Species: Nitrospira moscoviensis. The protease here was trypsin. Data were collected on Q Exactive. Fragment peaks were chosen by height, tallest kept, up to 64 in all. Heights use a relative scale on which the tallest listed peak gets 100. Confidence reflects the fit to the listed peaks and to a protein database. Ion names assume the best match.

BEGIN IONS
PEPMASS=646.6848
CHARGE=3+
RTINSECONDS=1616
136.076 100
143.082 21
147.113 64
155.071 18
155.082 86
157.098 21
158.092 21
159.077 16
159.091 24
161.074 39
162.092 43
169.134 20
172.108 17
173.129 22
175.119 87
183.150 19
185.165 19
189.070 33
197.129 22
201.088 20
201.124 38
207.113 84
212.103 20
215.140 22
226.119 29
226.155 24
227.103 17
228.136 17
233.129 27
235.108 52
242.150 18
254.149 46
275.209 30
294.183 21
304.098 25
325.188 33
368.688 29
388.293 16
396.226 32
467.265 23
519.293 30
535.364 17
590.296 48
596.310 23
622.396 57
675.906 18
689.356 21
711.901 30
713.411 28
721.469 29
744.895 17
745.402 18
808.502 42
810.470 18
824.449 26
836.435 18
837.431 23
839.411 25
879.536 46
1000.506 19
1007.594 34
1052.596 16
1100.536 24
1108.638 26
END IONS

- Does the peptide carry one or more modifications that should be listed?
  No reportable modification.

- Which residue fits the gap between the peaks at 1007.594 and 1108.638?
  The step is 101.044; threonine (T) has residue mass 101.048 and matches it.

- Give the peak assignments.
  147.113 y(1) | 207.113 a(2) | 228.136 int. GVA | 235.108 b(2) | 242.150 int. VAA | 254.149 int. PGV | 275.209 y(2) | 325.188 int. PGVA | 388.293 y(3) | 396.226 int. PGVAA | 467.265 int. PGVAAA | 535.364 y(4) | 622.396 y(5) | 721.469 y(6) | 808.502 y(7) | 879.536 y(8) | 1007.594 y(10) | 1108.638 y(11)

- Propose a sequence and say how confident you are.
  FSPGVAAAETGAASVSFIKK, 99%